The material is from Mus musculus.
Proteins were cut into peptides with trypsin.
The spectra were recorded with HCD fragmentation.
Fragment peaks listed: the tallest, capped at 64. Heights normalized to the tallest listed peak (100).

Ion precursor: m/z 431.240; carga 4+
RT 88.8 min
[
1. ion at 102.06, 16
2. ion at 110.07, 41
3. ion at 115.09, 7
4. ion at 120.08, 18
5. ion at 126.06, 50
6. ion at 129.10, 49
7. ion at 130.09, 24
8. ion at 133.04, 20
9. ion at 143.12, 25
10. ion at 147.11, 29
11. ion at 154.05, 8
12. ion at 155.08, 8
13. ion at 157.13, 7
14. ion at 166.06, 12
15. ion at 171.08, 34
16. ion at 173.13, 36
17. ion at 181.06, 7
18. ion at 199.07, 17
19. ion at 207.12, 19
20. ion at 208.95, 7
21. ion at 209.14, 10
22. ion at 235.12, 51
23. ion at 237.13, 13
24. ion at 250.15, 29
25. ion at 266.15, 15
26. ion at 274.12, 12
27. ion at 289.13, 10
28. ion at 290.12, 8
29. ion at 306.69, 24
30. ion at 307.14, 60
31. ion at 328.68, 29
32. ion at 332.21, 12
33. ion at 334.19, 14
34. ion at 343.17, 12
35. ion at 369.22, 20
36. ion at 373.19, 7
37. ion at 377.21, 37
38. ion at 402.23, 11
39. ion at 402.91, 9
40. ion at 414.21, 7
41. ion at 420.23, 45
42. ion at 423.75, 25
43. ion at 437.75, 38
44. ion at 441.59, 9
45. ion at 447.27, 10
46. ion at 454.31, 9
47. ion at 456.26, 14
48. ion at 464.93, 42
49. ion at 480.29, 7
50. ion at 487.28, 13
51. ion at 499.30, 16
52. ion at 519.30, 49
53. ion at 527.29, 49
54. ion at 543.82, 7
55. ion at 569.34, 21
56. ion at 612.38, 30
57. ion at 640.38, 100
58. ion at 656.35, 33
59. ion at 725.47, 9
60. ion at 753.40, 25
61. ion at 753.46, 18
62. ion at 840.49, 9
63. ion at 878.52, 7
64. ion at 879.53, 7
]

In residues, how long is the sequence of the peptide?
15 amino acid residues.

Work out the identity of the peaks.
102.06: a1; 110.07: H immonium; 129.10: y1-H2O; 130.09: y1-NH3; 133.04: C(cam) immonium; 147.11: y1; 199.07: b2-H2O; 289.13: y2-H2O; 290.12: y2-NH3; 307.14: y2; 328.68: y5++; 334.19: int PHV; 343.17: int ADR; 373.19: int VLC(cam); 377.21: y6++; 402.91: y10+++; 414.21: int ADRA; 420.23: y3; 447.27: int LPHV; 454.31: int RALL; 456.26: int LADR; 464.93: y12+++; 519.30: y4; 656.35: y5; 753.40: y6

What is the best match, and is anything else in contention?
ESLADRALLPHVLC(cam)K
Confidence: very strong, 99%

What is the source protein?
Heterogeneous nuclear ribonucleoprotein U-like protein 2 (Hnrnpul2, Q00PI9), residues 390 to 404.

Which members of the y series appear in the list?
y1, y2, y3, y4, y5, y6, y10 and y12.

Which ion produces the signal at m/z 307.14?
m/z 307.14 is labelled y2, which refers to the last 2 residues (CK), charge 1+.

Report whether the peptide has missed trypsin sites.
1: after R6.